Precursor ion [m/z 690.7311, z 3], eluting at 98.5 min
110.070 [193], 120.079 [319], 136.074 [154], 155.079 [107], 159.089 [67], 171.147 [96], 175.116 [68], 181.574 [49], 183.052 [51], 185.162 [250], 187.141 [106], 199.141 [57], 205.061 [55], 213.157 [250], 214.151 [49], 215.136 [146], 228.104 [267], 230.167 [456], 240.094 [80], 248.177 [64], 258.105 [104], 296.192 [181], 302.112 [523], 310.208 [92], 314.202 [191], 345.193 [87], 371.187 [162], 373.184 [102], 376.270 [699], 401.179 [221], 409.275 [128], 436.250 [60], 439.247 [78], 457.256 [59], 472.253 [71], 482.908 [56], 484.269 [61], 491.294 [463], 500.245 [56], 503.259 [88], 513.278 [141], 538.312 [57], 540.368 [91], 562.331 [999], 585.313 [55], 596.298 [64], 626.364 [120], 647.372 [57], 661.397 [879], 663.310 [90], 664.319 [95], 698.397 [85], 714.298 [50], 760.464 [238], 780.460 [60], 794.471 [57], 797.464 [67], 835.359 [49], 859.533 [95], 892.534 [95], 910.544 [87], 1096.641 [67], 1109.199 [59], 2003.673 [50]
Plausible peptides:
#1 VLTILEQIPGM(+15.99)VVVADK(+229.16), 75%
#2 VLTILEQIP(+15.99)GMVVVADK(+229.16), 25%
Protein match: Putative phospholipase B-like 2 (Plbd2, Q3TCN2)
Species: Mus musculus
Neutral mass: 2069.171 Da
Labelled peaks for the leading candidate: 376.270 -> y1, 491.294 -> y2, 562.331 -> y3, 661.397 -> y4, 760.464 -> y5, 859.533 -> y6, 213.157 -> b2, 314.202 -> b3, 540.368 -> b5, 797.464 -> b7, 910.544 -> b8, 1096.641 -> y9-64, 296.192 -> b3-18, 409.275 -> b4-18, 892.534 -> b8-18, 185.162 -> a2, 155.079 -> internal PG, 171.147 -> internal VV-28, 187.141 -> internal LT-28, 199.141 -> internal VV, 205.061 -> internal GM(+15.99), 215.136 -> internal LT, 240.094 -> internal EQ-18, 258.105 -> internal EQ, 302.112 -> internal PGM(+15.99), 371.187 -> internal LEQ, 401.179 -> internal PGM(+15.99)V, 457.256 -> internal TILE, 484.269 -> internal ILEQ, 500.245 -> internal PGM(+15.99)VV, 230.167 -> cleaved tag

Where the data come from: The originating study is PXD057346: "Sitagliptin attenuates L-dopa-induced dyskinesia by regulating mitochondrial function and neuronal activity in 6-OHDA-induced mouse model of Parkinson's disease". This sample is of Mus musculus origin. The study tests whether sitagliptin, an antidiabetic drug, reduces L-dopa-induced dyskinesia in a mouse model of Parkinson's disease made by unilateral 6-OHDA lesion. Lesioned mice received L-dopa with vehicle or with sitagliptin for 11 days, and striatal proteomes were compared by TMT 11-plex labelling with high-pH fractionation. Conditions of this sample: run type: fraction series; material: striatum; mixed conditions: vehicle + L-dopa and sitagliptin + L-dopa; fraction: fraction 09. The protease here was trypsin. Instrument and fragmentation method: Orbitrap Exploris 240, HCD.